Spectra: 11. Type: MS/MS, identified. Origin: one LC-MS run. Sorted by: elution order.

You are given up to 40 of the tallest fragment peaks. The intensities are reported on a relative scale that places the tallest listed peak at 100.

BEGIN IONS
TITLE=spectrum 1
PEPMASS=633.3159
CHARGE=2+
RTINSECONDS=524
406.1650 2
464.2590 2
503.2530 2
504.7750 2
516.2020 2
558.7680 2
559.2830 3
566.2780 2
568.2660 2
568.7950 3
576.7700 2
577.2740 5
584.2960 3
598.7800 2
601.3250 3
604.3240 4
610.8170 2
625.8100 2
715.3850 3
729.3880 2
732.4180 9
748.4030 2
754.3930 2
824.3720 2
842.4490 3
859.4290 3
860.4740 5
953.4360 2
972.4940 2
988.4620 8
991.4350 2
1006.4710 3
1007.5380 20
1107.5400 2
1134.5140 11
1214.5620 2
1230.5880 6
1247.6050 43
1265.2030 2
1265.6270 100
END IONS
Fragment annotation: {"y5": 604.32, "y6 +K": 732.42, "y7 +Q": 860.47, "y8 +F": 1007.54, "y9^2+ +E": 568.80, "b8": 1006.47, "y6-NH3": 715.39, "b4-H2O": 516.20, "b7-H2O": 859.43, "b8-H2O": 988.46, "b9-H2O^2+": 558.77, "precursor": 1265.63}
Match: EEFQKKSEQL, confident
Mods: none; Bonds covered: 6 of 9; From protein: Guanylate-binding protein 4 (GBP4, Q96PP9); Residues: 577-586

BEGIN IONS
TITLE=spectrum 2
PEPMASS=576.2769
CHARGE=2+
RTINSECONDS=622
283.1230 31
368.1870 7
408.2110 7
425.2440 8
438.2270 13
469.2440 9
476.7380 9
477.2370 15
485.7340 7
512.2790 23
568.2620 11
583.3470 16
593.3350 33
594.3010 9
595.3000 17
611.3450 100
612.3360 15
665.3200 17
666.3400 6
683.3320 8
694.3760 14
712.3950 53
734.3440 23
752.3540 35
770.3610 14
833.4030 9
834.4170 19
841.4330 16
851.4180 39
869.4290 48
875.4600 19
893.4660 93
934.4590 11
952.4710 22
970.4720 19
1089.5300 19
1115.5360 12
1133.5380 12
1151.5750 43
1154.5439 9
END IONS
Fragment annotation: {"y2 +TY": 283.12, "y8": 893.47, "b6": 683.33, "b7 +S": 770.36, "b8 +V": 869.43, "b9 +T": 970.47, "b9^2+": 485.73, "y8-H2O": 875.46, "y8-H2O^2+": 438.23, "b6-H2O": 665.32, "b7-H2O": 752.35, "b8-H2O": 851.42, "b9-H2O": 952.47, "b9-H2O^2+": 476.74, "b9-NH3^2+": 477.24, "a8": 841.43, "PKQA internal": 425.24, "PKQAS internal": 512.28, "PKQASV internal": 611.35}
Match: EEPKQASVTY, confident
Mods: none; Bonds covered: 5 of 9; From protein: Syndecan-3 (SDC3, O75056); Residues: 422-431

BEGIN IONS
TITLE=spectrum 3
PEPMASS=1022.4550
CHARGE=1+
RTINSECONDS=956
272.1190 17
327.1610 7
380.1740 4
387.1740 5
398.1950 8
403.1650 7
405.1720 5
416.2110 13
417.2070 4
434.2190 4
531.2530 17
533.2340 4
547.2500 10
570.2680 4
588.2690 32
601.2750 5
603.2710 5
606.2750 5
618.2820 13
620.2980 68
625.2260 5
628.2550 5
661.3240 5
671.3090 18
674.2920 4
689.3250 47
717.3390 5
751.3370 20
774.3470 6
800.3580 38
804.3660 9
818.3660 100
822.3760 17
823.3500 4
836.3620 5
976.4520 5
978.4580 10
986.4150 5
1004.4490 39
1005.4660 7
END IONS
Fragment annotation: {"y5": 620.30, "y6 +M": 751.34, "y7 +A": 822.38, "b3 +AEA": 272.12, "b4 +M": 403.17, "b5 +K": 531.25, "b6 +G": 588.27, "b7 +T": 689.33, "b8 +E": 818.37, "y5-NH3": 603.27, "y7-H2O": 804.37, "b6-H2O": 570.27, "b7-H2O": 671.31, "b8-H2O": 800.36, "a7": 661.32, "precursor-H2O": 1004.45, "KGTE internal": 416.21, "KGTE internal isotope": 417.21, "precursor-H2O isotope": 1005.47}
Match: AEAMKGTEW, confident
Mods: none; Bonds covered: 7 of 8

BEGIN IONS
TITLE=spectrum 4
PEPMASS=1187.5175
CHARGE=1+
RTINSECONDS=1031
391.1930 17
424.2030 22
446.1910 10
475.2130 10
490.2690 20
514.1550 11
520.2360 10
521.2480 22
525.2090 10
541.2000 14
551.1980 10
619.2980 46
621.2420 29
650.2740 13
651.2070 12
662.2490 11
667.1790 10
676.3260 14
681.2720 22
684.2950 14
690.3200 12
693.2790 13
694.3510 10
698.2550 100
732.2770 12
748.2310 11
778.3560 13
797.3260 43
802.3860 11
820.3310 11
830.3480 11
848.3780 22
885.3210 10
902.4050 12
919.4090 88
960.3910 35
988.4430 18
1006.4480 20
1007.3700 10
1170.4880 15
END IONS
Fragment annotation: {"y7": 698.26, "y8 +V": 797.33, "y9 +Y": 960.39, "b3 +VQY": 391.19, "b4 +V": 490.27, "b5 +E": 619.30, "b6 +G": 676.33, "b8 +GD": 848.38, "b9 +A": 919.41, "b10 +S": 1006.45, "y6-H2O": 551.20, "b8-H2O": 830.35, "b9-NH3": 902.41, "b10-H2O": 988.44, "precursor-NH3": 1170.49, "QYVE internal": 520.24}
Match: VQYVEGGDASY, confident
Mods: none; Bonds covered: 8 of 10; From protein: MHC class II regulatory factor RFX1 (RFX1, P22670); Residues: 295-305

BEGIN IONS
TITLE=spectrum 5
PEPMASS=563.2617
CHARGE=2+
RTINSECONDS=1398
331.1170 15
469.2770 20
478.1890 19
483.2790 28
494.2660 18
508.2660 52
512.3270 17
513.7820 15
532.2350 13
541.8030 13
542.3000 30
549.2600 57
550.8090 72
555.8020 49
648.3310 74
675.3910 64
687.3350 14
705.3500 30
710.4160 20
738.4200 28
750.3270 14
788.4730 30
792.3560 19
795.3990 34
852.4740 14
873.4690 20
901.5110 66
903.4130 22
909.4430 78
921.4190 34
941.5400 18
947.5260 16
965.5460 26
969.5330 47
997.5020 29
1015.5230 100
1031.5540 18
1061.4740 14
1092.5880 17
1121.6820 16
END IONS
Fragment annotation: {"y4": 549.26, "y5 +V": 648.33, "y6 +F": 795.40, "y7 +N": 909.44, "b3 +SEN": 331.12, "b4 +F": 478.19, "b6 +VK": 705.35, "b8 +SE": 921.42, "y4-NH3": 532.24, "b6-H2O": 687.34, "b8-H2O": 903.41}
Match: SENFVKSEW, confident
Mods: none; Bonds covered: 6 of 8; From protein: Toll-like receptor 2 (TLR2, O60603); Residues: 704-712

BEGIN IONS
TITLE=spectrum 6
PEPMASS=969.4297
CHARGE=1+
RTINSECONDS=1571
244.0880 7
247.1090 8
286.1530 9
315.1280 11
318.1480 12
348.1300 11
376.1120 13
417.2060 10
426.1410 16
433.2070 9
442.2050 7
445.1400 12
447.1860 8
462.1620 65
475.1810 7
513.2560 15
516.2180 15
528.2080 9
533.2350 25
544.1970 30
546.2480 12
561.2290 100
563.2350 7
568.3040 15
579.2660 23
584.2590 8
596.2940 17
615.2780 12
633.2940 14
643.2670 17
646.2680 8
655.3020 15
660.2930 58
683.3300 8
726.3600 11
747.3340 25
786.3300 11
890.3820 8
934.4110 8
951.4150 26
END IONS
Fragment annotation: {"y6": 655.30, "y7 +A": 726.36, "b2 +NE": 244.09, "b3 +A": 315.13, "b4 +M[Oxidation]": 462.16, "b5 +V": 561.23, "b6 +V": 660.29, "b7 +S": 747.33, "b4-NH3": 445.14, "b5-NH3": 544.20, "b6-CH4SO": 596.29, "b6-NH3": 643.27, "b7-CH4SO": 683.33, "b8-H2O": 786.33, "a5": 533.24, "precursor-H2O": 951.42, "M[Oxidation]V internal": 247.11, "AM[Oxidation]V internal": 318.15, "M[Oxidation]VVS internal": 433.21, "EAM[Oxidation]V internal": 447.19}
Match: NEAM[Oxidation]VVSGF, confident
Mods: oxidation on M4; Bonds covered: 6 of 8; From protein: Flotillin-1 (FLOT1, O75955); Residues: 8-16

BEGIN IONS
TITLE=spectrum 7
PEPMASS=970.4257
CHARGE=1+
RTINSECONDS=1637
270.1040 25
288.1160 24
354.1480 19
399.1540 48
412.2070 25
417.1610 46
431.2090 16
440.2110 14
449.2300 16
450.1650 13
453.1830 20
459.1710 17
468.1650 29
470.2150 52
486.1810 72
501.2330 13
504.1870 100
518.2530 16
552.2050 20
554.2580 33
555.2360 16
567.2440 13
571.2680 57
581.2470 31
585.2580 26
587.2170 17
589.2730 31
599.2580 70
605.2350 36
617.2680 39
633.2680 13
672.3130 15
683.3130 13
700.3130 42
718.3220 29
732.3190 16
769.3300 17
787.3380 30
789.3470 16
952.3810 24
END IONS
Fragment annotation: {"y6": 683.31, "b3 +SEA": 288.12, "b4 +E": 417.16, "b5 +S": 504.19, "b6 +I": 617.27, "b7 +T": 718.32, "y4-H2O": 449.23, "b4-H2O": 399.15, "b5-H2O": 486.18, "b6-H2O": 599.26, "b7-H2O": 700.31, "b8-H2O": 787.34, "a6": 589.27, "ESIT internal": 431.21}
Match: SEAESITSF, confident
Mods: none; Bonds covered: 5 of 8; From protein: Protein polybromo-1 (PBRM1, Q86U86); Residues: 371-379

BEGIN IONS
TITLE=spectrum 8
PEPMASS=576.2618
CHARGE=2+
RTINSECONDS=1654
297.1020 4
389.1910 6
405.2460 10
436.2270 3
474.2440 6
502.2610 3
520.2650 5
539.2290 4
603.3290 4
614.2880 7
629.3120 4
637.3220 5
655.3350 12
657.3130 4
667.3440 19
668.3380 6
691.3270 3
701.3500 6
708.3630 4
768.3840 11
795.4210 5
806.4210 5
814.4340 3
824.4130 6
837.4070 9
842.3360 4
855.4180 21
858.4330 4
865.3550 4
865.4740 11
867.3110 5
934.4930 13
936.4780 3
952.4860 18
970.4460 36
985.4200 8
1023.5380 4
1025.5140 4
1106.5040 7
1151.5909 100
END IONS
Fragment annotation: {"y2 +DY": 297.10, "b3 +KYI": 405.25, "b4 +D": 520.27, "b5 +F": 667.34, "b6 +T": 768.38, "b7 +S": 855.42, "b8 +D": 970.45, "y7-H2O": 842.34, "b4-H2O": 502.26, "b7-H2O": 837.41, "b5 isotope": 668.34}
Match: KYIDFTSDY, confident
Mods: none; Bonds covered: 6 of 8; From protein: Zinc finger protein 268 (ZNF268, Q14587); Residues: 211-219

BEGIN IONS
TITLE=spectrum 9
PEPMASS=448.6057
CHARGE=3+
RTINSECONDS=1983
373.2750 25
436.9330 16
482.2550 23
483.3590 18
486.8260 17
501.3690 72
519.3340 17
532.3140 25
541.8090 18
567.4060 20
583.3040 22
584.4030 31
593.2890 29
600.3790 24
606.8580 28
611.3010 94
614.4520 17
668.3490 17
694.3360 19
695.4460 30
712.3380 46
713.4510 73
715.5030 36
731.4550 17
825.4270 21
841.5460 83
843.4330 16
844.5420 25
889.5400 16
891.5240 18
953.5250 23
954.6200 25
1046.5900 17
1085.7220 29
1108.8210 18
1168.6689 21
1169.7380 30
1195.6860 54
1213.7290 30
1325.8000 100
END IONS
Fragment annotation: {"y3 +KLL": 373.28, "y4 +K": 501.37, "y5 +I": 614.45, "y6 +T": 715.50, "y7 +E": 844.54, "y8^2+ +K": 486.83, "y9 +L": 1085.72, "b7": 843.43, "b10^2+ +KKL": 606.86, "y4-H2O": 483.36, "y8-H2O": 954.62, "b4-H2O": 482.26, "b5-H2O": 611.30, "b6-H2O": 712.34, "b7-H2O": 825.43, "b8-H2O": 953.53, "b9-NH3^2+": 541.81, "b10-NH3": 1195.69}
Match: EELKETIKKLL, confident
Mods: none; Bonds covered: 8 of 10; From protein: Protein DEK (DEK, P35659); Residues: 323-333

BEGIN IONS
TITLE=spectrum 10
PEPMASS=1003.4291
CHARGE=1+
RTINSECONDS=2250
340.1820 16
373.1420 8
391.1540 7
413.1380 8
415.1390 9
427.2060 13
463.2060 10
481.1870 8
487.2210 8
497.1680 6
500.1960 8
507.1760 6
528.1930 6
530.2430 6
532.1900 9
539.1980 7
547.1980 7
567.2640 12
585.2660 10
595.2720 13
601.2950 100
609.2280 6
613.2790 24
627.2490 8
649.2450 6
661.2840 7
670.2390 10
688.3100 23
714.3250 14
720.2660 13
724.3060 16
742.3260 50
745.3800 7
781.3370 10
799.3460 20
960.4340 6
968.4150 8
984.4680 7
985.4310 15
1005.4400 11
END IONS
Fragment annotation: {"y3 +EGW": 391.15, "y5 +PL": 601.30, "y6 +S": 688.31, "b5": 500.20, "b6 +L": 613.28, "b7 +E": 742.33, "b8 +G": 799.35, "b6-H2O": 595.27, "b7-H2O": 724.31, "b8-H2O": 781.34, "a7": 714.33, "precursor-H2O": 985.43, "PLE internal": 340.18}
Match: GEESPLEGW, confident
Mods: none; Bonds covered: 6 of 8; From protein: tRNA-dihydrouridine(20) synthase [NAD(P)+]-like (DUS2, Q9NX74); Residues: 485-493

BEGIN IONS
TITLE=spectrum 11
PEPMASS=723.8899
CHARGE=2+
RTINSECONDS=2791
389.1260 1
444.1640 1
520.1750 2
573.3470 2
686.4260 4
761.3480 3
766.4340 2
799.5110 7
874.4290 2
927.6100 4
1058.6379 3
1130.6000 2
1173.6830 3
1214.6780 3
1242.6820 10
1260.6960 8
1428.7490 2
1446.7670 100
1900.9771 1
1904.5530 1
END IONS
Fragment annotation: {"y4": 573.35, "y5 +I": 686.43, "y6 +I": 799.51, "y7 +K": 927.61, "y8 +M": 1058.64, "y9 +D": 1173.68, "y10 +S": 1260.70, "b4": 389.13, "b5 +M": 520.18, "b7 +KI": 761.35, "b8 +I": 874.43, "b11 +RVL": 1242.68, "a11": 1214.68, "precursor": 1446.77}
Match: GESDMKIIRVLW, confident
Mods: none; Bonds covered: 8 of 11; From protein: Very long chain fatty acid elongase 5 (ELOVL5, Q9NYP7); Residues: 103-114

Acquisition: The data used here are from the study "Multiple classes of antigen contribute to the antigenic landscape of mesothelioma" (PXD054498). Organism: Homo sapiens. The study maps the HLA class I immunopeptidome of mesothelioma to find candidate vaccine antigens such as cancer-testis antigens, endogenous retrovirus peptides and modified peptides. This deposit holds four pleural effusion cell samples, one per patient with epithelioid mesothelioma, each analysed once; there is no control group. Experimental condition: material: pleural effusion cells; clinical group: epithelioid malignant pleural mesothelioma; extract: HLA class I peptides (W6/32 immunoprecipitation). Undigested sample; no protease applied. Instrument used: Bruker Daltonics timsTOF series.